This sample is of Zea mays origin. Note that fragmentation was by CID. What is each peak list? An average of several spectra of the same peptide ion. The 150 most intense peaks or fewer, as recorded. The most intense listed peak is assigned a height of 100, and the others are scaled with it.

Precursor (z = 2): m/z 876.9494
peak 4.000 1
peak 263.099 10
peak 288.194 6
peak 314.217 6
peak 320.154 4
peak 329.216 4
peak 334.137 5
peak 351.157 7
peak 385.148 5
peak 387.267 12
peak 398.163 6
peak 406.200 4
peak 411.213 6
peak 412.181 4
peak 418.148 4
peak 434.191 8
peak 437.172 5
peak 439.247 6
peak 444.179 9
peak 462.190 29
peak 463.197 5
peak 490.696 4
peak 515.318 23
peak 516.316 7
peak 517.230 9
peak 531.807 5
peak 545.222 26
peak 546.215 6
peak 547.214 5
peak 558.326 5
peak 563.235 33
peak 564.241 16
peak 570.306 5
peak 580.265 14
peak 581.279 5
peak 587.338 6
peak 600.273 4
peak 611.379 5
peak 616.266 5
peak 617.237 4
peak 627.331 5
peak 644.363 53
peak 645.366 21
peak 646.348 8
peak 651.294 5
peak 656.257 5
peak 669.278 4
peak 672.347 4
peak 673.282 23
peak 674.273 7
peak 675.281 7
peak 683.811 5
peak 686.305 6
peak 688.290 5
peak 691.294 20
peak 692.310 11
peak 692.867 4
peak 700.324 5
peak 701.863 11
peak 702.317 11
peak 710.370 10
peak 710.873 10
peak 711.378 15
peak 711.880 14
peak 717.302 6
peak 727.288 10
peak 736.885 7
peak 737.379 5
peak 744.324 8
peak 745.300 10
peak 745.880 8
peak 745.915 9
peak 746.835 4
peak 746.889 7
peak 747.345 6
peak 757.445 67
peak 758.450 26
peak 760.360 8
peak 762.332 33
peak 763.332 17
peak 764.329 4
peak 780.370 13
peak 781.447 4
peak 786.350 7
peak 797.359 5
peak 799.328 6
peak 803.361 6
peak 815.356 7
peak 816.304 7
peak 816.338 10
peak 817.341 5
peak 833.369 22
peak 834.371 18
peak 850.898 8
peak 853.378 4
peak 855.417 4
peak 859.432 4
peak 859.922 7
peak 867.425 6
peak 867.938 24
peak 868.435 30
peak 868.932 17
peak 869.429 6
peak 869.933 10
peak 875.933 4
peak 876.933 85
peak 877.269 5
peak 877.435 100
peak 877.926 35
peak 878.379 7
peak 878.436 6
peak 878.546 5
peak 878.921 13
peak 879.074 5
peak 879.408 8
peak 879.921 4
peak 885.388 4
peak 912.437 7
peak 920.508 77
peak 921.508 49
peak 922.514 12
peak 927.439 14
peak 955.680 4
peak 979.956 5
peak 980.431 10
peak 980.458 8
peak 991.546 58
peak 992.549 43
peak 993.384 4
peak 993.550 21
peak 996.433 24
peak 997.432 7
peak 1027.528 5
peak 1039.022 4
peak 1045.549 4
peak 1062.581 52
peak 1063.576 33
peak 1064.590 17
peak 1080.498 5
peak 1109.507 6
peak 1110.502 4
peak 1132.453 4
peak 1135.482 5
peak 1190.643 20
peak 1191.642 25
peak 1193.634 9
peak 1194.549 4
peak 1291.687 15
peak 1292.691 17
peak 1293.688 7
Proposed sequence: FDAQTQAAYLEQVLR
Confidence: very high
Mods: none
Molecular formula: C78H121N21O25
Intensity explained: 75%
Fragment annotation: y2 288.19, y3 387.27, y4 515.32, y5 644.36, y6 757.45, y7 920.51, y8 991.55, y9 1062.58, y10 1190.64, y11 1291.69, y11(2+) 646.35, y12(2+) 710.37, y13(2+) 745.88, b2 263.10, b3 334.14, b4 462.19, b5 563.24, b6 691.29, b7 762.33, b8 833.37, b9 996.43, b10 1109.51, y5-17 627.33, y9-17 1045.55, y12-17(2+) 701.86, y13-18(2+) 736.89, b4-18 444.18, b5-18 545.22, b5-17 546.22, b6-18 673.28, b6-17 674.27, b7-18 744.32, b7-17 745.30, b8-18 815.36, b8-17 816.34, a4 434.19, parent-18(2+) 867.94, parent-17(2+) 868.44, parent(2+) 876.93, b4 M+1 463.20, y4 M+1 516.32, b5 M+1 564.24, y5 M+1 645.37, y12(2+) M+1 710.87, y12(2+) M+2 711.38, y12(2+) M+3 711.88, y13-18(2+) M+1 737.38, y6 M+1 758.45, b7 M+1 763.33, b7 M+2 764.33, b8-17 M+1 817.34, b8 M+1 834.37, parent-17(2+) M+1 868.93, parent-17(2+) M+2 869.43, parent-17(2+) M+3 869.93, parent(2+) M+1 877.44, parent(2+) M+2 877.93, parent(2+) M+3 878.44, y7 M+1 921.51, y7 M+2 922.51, y8 M+1 992.55, y8 M+2 993.55, b9 M+1 997.43, y9 M+1 1063.58, y9 M+2 1064.59, b10 M+1 1110.50, y10 M+1 1191.64, y11 M+1 1292.69, y11 M+2 1293.69